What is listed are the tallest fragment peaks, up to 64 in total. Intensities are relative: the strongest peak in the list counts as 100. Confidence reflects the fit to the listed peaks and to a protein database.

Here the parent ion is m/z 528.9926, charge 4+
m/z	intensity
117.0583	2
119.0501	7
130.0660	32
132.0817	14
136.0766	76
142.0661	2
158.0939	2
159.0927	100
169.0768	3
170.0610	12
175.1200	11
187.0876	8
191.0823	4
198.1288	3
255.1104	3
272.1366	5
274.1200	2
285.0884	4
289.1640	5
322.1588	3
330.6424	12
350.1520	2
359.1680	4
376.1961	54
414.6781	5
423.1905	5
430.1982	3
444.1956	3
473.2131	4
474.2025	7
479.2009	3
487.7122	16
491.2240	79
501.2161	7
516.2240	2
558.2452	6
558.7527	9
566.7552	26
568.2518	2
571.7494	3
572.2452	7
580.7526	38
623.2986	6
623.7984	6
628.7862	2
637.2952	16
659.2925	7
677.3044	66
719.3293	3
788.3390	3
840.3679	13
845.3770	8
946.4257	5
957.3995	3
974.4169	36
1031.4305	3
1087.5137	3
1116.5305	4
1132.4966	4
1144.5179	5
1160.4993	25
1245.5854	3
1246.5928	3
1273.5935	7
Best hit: WSHRYDEWIYWDSNR
Confidence: 99%
Lower-ranked matches: none
Mass error: +8.3 ppm | Share of listed intensity explained: 77% | From protein: PHD finger protein 20-like protein 1 (PHF20L1, A8MW92) | Location: 50-64 | Neutral mass: 2111.941 Da | Residues the ladder does not order: W1-S2, H3-D6
What each peak is:
117.0583	2	?
119.0501	7	?
130.0660	32	?
132.0817	14	?
136.0766	76	imm. Y
142.0661	2	?
158.0939	2	y1-NH3
159.0927	100	imm. W
169.0768	3	?
170.0610	12	?
175.1200	11	y1
187.0876	8	?
191.0823	4	?
198.1288	3	?
255.1104	3	?
272.1366	5	y2-NH3
274.1200	2	b2
285.0884	4	?
289.1640	5	y2
322.1588	3	internal YW-CO
330.6424	12	y5-NH3^2+
350.1520	2	internal YW
359.1680	4	y3-NH3
376.1961	54	y3
414.6781	5	b6-NH3^2+
423.1905	5	b6^2+
430.1982	3	?
444.1956	3	?
473.2131	4	y4-H2O
474.2025	7	?
479.2009	3	b7-NH3^2+
487.7122	16	b7^2+
491.2240	79	y4
501.2161	7	?
516.2240	2	?
558.2452	6	?
558.7527	9	?
566.7552	26	?
568.2518	2	?
571.7494	3	b8-H2O^2+
572.2452	7	b8-NH3^2+
580.7526	38	b8^2+
623.2986	6	?
623.7984	6	?
628.7862	2	b9-NH3^2+
637.2952	16	b9^2+
659.2925	7	y5-H2O
677.3044	66	y5
719.3293	3	?
788.3390	3	?
840.3679	13	y6
845.3770	8	b6
946.4257	5	a7
957.3995	3	b7-NH3
974.4169	36	b7
1031.4305	3	?
1087.5137	3	?
1116.5305	4	?
1132.4966	4	a8
1144.5179	5	?
1160.4993	25	b8
1245.5854	3	a9
1246.5928	3	a9 iso1
1273.5935	7	b9

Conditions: Species: Homo sapiens. The enzyme used for digestion was trypsin. Acquired with HCD fragmentation.